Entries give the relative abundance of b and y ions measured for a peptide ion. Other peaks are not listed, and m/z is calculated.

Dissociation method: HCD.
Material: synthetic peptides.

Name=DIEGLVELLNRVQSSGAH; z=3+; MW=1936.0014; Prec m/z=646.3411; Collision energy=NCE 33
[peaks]
1409.750 (rel. int. 6) = y13
1310.681 (rel. int. 36) = y12
1181.639 (rel. int. 32) = y11
1068.554 (rel. int. 55) = y10
955.470 (rel. int. 61) = y9
869.461 (rel. int. 7) = b8
855.955 (rel. int. 180) = b16++
854.952 (rel. int. 720) = y16++
841.427 (rel. int. 25) = y8
790.431 (rel. int. 650) = y15++
761.920 (rel. int. 148) = y14++
756.377 (rel. int. 14) = b7
705.378 (rel. int. 791) = y13++
685.326 (rel. int. 54) = y7
655.844 (rel. int. 638) = y12++
627.335 (rel. int. 24) = b6
626.848 (rel. int. 7) = b11++
591.323 (rel. int. 294) = y11++
586.258 (rel. int. 70) = y6
534.781 (rel. int. 220) = y10++
528.266 (rel. int. 111) = b5
478.239 (rel. int. 151) = y9++
458.199 (rel. int. 172) = y5
421.217 (rel. int. 33) = y8++
415.182 (rel. int. 292) = b4
371.167 (rel. int. 98) = y4
358.161 (rel. int. 111) = b3
284.135 (rel. int. 104) = y3
229.118 (rel. int. 588) = b2
227.114 (rel. int. 110) = y2
186.087 (rel. int. 10) = y4++
156.077 (rel. int. 999) = y1

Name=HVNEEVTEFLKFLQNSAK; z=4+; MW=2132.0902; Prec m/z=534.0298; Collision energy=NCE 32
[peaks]
1048.615 (rel. int. 84) = y9
935.531 (rel. int. 278) = y8
807.436 (rel. int. 387) = y7
762.925 (rel. int. 170) = y13++
713.390 (rel. int. 955) = y12++
708.331 (rel. int. 235) = b6
662.867 (rel. int. 397) = y11++
660.367 (rel. int. 189) = y6
609.263 (rel. int. 999) = b5
598.345 (rel. int. 622) = y10++
547.283 (rel. int. 139) = y5
524.811 (rel. int. 154) = y9++
480.220 (rel. int. 517) = b4
468.269 (rel. int. 139) = y8++
419.225 (rel. int. 109) = y4
405.193 (rel. int. 99) = b7++
351.178 (rel. int. 93) = b3
305.182 (rel. int. 58) = y3
305.135 (rel. int. 64) = b5++
237.135 (rel. int. 233) = b2
218.150 (rel. int. 32) = y2
147.113 (rel. int. 112) = y1

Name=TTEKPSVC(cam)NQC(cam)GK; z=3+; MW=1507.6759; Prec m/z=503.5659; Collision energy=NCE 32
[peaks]
1049.450 (rel. int. 999) = y9
952.398 (rel. int. 102) = y8
865.365 (rel. int. 121) = y7
766.297 (rel. int. 789) = y6
743.393 (rel. int. 232) = b7
704.321 (rel. int. 515) = y12++
653.798 (rel. int. 682) = y11++
653.282 (rel. int. 146) = b11++
644.325 (rel. int. 183) = b6
606.266 (rel. int. 614) = y5
589.276 (rel. int. 542) = y10++
525.229 (rel. int. 841) = y9++
492.223 (rel. int. 284) = y4
433.186 (rel. int. 60) = y7++
383.652 (rel. int. 222) = y6++
364.165 (rel. int. 361) = y3
204.134 (rel. int. 175) = y2
203.103 (rel. int. 600) = b2
147.113 (rel. int. 99) = y1

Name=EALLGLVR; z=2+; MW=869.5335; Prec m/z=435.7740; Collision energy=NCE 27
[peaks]
670.461 (rel. int. 171) = y6
557.377 (rel. int. 473) = y5
444.293 (rel. int. 999) = y4
387.271 (rel. int. 82) = y3
314.171 (rel. int. 85) = b3
279.192 (rel. int. 46) = y5++
274.187 (rel. int. 66) = y2
201.087 (rel. int. 168) = b2
175.119 (rel. int. 97) = y1

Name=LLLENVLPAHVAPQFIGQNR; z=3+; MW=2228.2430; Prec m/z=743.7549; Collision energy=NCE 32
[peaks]
1547.844 (rel. int. 13) = y14
1434.760 (rel. int. 332) = y13
1337.707 (rel. int. 52) = y12
1270.752 (rel. int. 28) = b12
1266.670 (rel. int. 106) = y11
1129.611 (rel. int. 308) = y10
1058.587 (rel. int. 38) = y19++
1030.543 (rel. int. 740) = y9
1002.045 (rel. int. 373) = y18++
959.506 (rel. int. 999) = y8
945.503 (rel. int. 401) = y17++
880.981 (rel. int. 375) = y16++
862.453 (rel. int. 64) = y7
823.960 (rel. int. 105) = y15++
795.497 (rel. int. 26) = b7
774.426 (rel. int. 558) = y14++
734.394 (rel. int. 181) = y6
717.884 (rel. int. 840) = y13++
682.413 (rel. int. 94) = b6
669.357 (rel. int. 38) = y12++
633.839 (rel. int. 257) = y11++
587.326 (rel. int. 130) = y5
583.345 (rel. int. 31) = b5
550.827 (rel. int. 10) = b10++
515.775 (rel. int. 13) = y9++
480.257 (rel. int. 137) = y8++
474.242 (rel. int. 234) = y4
469.302 (rel. int. 59) = b4
417.220 (rel. int. 10) = y3
340.259 (rel. int. 176) = b3
289.162 (rel. int. 16) = y2
227.175 (rel. int. 975) = b2
175.119 (rel. int. 42) = y1

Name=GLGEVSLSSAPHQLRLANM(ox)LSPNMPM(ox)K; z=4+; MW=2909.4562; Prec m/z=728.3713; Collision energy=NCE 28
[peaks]
1228.116 (rel. int. 48) = y22++
1184.600 (rel. int. 52) = y21++
1128.058 (rel. int. 160) = y20++
1084.542 (rel. int. 128) = y19++
1041.026 (rel. int. 80) = y18++
1005.508 (rel. int. 461) = y17++
956.981 (rel. int. 73) = y16++
933.453 (rel. int. 79) = y8
914.124 (rel. int. 604) = y25+++
895.117 (rel. int. 67) = y24+++
888.452 (rel. int. 56) = y15++
852.103 (rel. int. 701) = y23+++
830.425 (rel. int. 44) = b9
824.423 (rel. int. 62) = y14++
820.369 (rel. int. 164) = y7
819.080 (rel. int. 999) = y22+++
790.069 (rel. int. 261) = y21+++
767.881 (rel. int. 41) = y13++
752.375 (rel. int. 399) = y20+++
743.393 (rel. int. 39) = b8
733.337 (rel. int. 165) = y6
723.364 (rel. int. 145) = y19+++
694.353 (rel. int. 68) = y18+++
670.674 (rel. int. 192) = y17+++
543.277 (rel. int. 37) = b6
522.241 (rel. int. 35) = y4
456.245 (rel. int. 150) = b5
391.201 (rel. int. 260) = y3
367.172 (rel. int. 46) = y6++
357.177 (rel. int. 281) = b4
294.148 (rel. int. 39) = y2
228.134 (rel. int. 264) = b3
171.113 (rel. int. 634) = b2
147.113 (rel. int. 81) = y1

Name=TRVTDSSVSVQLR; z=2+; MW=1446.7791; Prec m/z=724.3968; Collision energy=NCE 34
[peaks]
1273.675 (rel. int. 92) = b12
1190.638 (rel. int. 445) = y11
1160.591 (rel. int. 214) = b11
1091.569 (rel. int. 422) = y10
1032.532 (rel. int. 234) = b10
990.521 (rel. int. 224) = y9
933.464 (rel. int. 234) = b9
875.495 (rel. int. 999) = y8
846.432 (rel. int. 166) = b8
788.462 (rel. int. 139) = y7
747.363 (rel. int. 104) = b7
701.430 (rel. int. 39) = y6
673.873 (rel. int. 123) = y12++
602.362 (rel. int. 107) = y5
573.299 (rel. int. 735) = b5
467.235 (rel. int. 38) = b9++
416.262 (rel. int. 48) = y3
357.224 (rel. int. 32) = b3
288.203 (rel. int. 43) = y2
258.156 (rel. int. 124) = b2
175.119 (rel. int. 521) = y1

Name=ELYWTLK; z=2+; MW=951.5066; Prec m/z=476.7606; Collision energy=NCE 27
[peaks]
823.471 (rel. int. 39) = y6
710.387 (rel. int. 829) = y5
547.324 (rel. int. 999) = y4
412.239 (rel. int. 22) = y6++
406.197 (rel. int. 7) = b3
361.245 (rel. int. 858) = y3
355.697 (rel. int. 509) = y5++
274.166 (rel. int. 10) = y4++
260.197 (rel. int. 200) = y2
243.134 (rel. int. 100) = b2
147.113 (rel. int. 227) = y1